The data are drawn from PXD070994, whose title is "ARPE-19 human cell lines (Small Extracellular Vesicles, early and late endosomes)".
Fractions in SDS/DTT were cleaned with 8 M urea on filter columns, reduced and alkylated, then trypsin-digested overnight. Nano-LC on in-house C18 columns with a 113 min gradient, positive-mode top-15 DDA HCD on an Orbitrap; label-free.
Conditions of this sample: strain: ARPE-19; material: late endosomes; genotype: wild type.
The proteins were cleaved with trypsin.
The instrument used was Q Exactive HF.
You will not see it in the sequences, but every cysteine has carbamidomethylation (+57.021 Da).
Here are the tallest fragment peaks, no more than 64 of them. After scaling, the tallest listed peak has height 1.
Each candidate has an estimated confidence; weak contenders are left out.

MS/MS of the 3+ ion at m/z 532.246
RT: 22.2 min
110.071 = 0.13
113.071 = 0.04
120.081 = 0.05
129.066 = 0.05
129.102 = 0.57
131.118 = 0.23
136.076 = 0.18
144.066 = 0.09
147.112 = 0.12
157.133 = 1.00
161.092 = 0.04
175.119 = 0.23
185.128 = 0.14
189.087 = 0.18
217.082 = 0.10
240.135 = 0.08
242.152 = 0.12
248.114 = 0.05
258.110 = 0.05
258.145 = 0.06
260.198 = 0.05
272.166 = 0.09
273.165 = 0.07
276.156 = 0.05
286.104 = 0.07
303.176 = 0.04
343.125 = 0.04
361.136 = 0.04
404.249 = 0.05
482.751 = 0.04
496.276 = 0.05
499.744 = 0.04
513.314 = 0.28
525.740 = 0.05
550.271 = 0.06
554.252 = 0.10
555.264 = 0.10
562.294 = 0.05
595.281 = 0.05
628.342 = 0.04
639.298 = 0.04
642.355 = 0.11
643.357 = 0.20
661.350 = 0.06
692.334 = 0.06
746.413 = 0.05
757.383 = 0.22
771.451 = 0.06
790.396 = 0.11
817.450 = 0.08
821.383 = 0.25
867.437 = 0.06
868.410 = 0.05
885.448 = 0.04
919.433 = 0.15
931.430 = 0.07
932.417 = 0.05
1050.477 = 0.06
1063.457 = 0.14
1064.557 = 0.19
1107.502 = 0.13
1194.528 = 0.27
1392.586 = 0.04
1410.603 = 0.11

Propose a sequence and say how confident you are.
#1 AIDTSGMEEQEKEK (confident)

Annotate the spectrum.
157.133: a2 | 129.102: y1-H2O | 1194.528: y10 | 919.433: y7 | 185.128: b2 | 1107.502: y9 | 147.112: y1 | 790.396: y6 | 1410.603: y12 | 554.252: y9²⁺ | 661.350: y5 | 1050.477: y8 | 258.145: y2-H2O | 404.249: y3 | 276.156: y2 | 525.740: y8²⁺ | 1392.586: y12-H2O | 361.136: DTSG internal